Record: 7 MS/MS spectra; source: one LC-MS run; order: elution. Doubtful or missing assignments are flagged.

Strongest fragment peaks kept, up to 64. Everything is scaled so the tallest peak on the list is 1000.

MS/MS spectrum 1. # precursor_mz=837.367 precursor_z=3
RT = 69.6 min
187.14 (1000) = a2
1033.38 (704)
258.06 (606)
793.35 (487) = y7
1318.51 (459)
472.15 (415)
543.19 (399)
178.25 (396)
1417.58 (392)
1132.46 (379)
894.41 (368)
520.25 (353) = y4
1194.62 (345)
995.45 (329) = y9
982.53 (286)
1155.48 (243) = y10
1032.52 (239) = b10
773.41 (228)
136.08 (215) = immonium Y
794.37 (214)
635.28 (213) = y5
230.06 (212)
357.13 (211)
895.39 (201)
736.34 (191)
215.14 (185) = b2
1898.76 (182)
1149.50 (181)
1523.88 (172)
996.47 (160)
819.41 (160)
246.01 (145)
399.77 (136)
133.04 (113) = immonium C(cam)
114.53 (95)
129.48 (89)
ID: TISTDKDITGYC(cam)C(cam)TTGTN(deam)C(cam)NVK
Assignment confidence: 0.90
Share of listed intensity explained: 32%
Bonds covered: 7 of 21
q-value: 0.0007

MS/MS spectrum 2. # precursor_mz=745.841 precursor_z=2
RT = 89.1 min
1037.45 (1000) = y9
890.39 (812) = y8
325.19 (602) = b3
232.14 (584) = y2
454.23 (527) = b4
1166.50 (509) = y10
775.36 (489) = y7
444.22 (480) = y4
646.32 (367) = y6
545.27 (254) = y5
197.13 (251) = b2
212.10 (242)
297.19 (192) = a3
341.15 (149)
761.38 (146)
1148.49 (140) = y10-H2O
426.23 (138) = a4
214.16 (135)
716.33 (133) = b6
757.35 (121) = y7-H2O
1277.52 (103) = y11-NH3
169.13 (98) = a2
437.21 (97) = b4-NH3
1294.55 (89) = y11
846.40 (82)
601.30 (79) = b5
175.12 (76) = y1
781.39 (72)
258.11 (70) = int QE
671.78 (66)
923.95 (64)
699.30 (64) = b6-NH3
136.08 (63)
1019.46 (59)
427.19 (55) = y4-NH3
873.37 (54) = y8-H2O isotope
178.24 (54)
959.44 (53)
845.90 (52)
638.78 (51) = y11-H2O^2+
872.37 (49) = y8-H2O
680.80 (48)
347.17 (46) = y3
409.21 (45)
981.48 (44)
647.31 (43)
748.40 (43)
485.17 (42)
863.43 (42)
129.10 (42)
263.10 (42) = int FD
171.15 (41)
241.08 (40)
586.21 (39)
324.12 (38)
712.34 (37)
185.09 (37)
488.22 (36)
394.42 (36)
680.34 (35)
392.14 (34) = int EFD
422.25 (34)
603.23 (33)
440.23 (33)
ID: (+26)-LGQEFDETTPDGR
Assignment confidence: 0.90
Share of listed intensity explained: 79%
Bonds covered: 11 of 12
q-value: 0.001
Protein: Fatty acid-binding protein homolog 6 (lbp-6, O01812)
Protein positions: 67-79

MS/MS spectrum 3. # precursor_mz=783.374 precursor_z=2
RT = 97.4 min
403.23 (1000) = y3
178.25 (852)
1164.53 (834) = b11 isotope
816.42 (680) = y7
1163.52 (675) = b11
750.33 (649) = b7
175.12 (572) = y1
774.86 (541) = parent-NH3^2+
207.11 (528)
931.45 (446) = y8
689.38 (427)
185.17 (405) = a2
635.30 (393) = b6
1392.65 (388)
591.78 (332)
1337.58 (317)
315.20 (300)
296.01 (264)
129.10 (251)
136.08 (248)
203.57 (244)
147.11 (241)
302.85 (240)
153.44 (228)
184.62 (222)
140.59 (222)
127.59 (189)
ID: LVGDLDDAQVDVER with a sodium ion in place of a proton (+21.982 Da); the site is not settled
Assignment confidence: 0.40

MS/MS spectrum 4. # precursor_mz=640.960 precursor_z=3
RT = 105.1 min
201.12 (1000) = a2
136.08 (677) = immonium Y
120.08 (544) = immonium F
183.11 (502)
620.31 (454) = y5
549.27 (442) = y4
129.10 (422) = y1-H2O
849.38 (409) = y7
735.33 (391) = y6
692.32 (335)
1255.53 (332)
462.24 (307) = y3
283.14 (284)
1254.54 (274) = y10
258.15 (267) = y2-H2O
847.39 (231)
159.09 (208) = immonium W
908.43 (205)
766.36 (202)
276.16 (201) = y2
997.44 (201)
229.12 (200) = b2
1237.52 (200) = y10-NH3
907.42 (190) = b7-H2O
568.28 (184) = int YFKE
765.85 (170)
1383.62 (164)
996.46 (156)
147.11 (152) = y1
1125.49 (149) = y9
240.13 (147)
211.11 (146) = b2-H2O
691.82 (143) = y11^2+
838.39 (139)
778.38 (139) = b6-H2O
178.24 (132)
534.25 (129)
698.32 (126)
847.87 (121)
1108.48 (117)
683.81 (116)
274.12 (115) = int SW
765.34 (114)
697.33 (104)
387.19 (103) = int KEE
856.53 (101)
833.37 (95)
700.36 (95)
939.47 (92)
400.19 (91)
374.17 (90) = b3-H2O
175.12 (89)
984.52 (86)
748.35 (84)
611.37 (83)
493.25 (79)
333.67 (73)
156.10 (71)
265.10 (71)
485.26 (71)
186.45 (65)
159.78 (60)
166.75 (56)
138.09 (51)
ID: EVYFKEEFNDASWEK
Assignment confidence: 0.99
Share of listed intensity explained: 58%
Bonds covered: 11 of 14
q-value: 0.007
Protein: Calreticulin (crt-1, P27798)
Protein positions: 16-30
Cleavage: one end was not made by the enzyme

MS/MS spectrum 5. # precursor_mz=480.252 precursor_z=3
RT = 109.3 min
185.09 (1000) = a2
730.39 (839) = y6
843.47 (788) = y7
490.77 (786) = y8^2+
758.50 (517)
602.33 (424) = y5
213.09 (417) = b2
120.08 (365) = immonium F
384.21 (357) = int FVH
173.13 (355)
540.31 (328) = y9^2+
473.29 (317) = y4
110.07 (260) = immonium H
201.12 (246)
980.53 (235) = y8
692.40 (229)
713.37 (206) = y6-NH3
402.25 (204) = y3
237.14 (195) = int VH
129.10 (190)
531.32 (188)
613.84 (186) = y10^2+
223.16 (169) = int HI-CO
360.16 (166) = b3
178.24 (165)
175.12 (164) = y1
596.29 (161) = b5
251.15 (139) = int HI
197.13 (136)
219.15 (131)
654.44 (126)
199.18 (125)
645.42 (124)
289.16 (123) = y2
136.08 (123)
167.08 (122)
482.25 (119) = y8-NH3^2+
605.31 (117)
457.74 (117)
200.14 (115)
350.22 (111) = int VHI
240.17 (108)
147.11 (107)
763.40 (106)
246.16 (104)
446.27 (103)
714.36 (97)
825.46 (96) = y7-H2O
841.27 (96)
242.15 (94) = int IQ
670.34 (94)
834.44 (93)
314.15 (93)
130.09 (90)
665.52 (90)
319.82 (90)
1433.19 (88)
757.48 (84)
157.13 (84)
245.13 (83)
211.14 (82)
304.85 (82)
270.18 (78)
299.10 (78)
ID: (+26)-DAFVHIQEALNR
Assignment confidence: 0.85
Share of listed intensity explained: 62%
Bonds covered: 10 of 11
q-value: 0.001
Protein: Glycogenin-1 (gyg-1, H2KYQ5)
Protein positions: 414-425

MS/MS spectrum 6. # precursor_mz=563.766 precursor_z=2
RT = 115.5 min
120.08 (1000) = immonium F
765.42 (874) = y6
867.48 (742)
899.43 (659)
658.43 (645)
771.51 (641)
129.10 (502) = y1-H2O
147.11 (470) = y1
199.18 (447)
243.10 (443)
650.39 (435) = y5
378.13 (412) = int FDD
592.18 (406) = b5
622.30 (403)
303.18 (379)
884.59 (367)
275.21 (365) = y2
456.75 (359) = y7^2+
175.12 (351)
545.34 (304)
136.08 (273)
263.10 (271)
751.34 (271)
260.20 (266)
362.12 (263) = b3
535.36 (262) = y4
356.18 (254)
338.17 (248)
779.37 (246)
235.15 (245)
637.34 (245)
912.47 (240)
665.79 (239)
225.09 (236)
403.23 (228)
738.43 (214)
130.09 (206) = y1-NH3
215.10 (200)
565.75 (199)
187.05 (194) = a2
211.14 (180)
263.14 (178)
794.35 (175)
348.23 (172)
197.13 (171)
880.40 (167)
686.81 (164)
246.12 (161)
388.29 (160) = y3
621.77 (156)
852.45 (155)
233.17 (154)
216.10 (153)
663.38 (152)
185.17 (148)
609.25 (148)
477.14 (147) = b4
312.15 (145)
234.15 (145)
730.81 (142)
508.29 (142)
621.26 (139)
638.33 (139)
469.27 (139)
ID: C(pyrocam)AFDDFIKK
Assignment confidence: 0.75

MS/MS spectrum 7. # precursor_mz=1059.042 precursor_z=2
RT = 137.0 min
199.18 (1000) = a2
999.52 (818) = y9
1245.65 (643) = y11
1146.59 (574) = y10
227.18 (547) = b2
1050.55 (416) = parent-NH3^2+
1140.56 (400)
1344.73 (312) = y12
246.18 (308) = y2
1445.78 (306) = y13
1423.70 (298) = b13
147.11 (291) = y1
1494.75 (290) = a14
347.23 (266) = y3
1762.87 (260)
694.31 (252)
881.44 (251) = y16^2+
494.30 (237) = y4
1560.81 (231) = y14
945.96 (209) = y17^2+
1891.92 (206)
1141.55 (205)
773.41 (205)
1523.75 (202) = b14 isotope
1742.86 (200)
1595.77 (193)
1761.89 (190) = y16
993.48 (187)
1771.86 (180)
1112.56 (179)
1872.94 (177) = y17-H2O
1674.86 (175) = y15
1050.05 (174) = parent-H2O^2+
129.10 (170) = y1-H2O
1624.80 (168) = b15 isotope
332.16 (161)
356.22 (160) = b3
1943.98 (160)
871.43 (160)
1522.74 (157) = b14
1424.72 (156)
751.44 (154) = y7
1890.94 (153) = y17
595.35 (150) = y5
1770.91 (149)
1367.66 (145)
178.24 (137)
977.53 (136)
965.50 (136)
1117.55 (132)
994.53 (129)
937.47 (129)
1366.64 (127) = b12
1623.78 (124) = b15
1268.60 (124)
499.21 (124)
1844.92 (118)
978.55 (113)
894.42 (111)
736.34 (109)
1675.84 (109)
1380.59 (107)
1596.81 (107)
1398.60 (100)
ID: LIESNDTVVFPEGVTFTVK, carrying a sodium ion in place of a proton (+21.982 Da) at an undetermined site
Assignment confidence: 0.90
Protein: Large ribosomal subunit protein uL6 (rpl-9, Q95Y90)
Protein positions: 3-21

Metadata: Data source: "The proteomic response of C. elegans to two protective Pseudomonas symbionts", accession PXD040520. Origin (species): Caenorhabditis elegans. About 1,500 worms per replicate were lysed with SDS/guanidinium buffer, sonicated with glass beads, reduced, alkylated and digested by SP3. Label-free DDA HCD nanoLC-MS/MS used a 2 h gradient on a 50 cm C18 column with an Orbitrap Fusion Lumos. Experimental condition: material: whole body; genotype: wild type; treatment: Escherichia coli OP50 (control); time: 12 h post L4 (young adult); medium: peptone-free medium plates. Digestion: trypsin. Fragmentation by HCD; spectra measured on Orbitrap Fusion Lumos.